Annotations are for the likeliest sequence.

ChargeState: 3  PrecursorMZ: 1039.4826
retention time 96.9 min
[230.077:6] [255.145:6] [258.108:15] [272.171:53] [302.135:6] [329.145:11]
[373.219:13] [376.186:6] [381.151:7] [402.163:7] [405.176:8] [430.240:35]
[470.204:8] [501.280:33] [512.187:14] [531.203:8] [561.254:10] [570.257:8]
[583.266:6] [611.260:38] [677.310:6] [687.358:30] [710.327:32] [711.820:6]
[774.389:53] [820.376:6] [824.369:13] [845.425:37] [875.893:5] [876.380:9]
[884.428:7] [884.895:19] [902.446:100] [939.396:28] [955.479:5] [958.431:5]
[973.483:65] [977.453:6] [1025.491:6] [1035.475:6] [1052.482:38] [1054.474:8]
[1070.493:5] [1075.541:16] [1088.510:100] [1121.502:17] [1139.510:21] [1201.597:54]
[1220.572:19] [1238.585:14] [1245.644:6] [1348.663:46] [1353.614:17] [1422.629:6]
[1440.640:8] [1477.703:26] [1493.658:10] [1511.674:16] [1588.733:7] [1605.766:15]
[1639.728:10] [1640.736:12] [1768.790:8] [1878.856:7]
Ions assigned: {"272.171": "y2", "373.219": "y3", "430.240": "y4", "501.280": "y5", "687.358": "y6", "774.389": "y7", "845.425": "y8", "902.446": "y9", "973.483": "y10", "1088.510": "y11", "1201.597": "y12", "1348.663": "y13", "1477.703": "y14", "1605.766": "y15", "1878.856": "y18", "381.151": "b4", "512.187": "b5", "611.260": "b6", "710.327": "b7", "824.369": "b8", "939.396": "b9", "470.204": "b9^2+", "1052.482": "b10", "1139.510": "b11", "570.257": "b11^2+", "1238.585": "b12", "1353.614": "b13", "677.310": "b13^2+", "1440.640": "b14", "1511.674": "b15", "1639.728": "b16", "820.376": "b16^2+", "1768.790": "b17", "884.895": "b17^2+", "958.431": "b18^2+", "255.145": "y2-NH3", "884.428": "y9-H2O", "955.479": "y10-H2O", "1070.493": "y11-H2O", "1588.733": "y15-NH3", "1121.502": "b11-H2O", "561.254": "b11-H2O^2+", "1220.572": "b12-H2O", "1422.629": "b14-H2O", "711.820": "b14-H2O^2+", "1493.658": "b15-H2O", "875.893": "b17-H2O^2+", "876.380": "b17-NH3^2+", "583.266": "a6", "230.077": "int. ND", "258.108": "int. QE", "302.135": "int. SVD", "329.145": "int. VND", "376.186": "int. FLD", "402.163": "int. DSAQ", "405.176": "int. QEF", "1640.736": "b16 13C"}
Assignment: AGHDMVVNDLSVDSAQEFLDAGASWAGTPR - 99%
Modified residues: none | Theoretical neutral mass: 3115.4305 Da | Precursor error: -1.5 ppm | Share of listed intensity explained: 95% | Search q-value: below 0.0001 | Protein match: Tartronate semialdehyde reductase (Pden_3216, A1B703) | Protein's organism: Paracoccus denitrificans | Neutral mass: 3115.426 Da | Order taken from the database: A1-D4, P29-R30

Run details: Organism: Paracoccus denitrificans SD1. The sample: material: cells. Digestion protease: trypsin. Peptides were fragmented with HCD and the spectra were recorded on Orbitrap Exploris 480.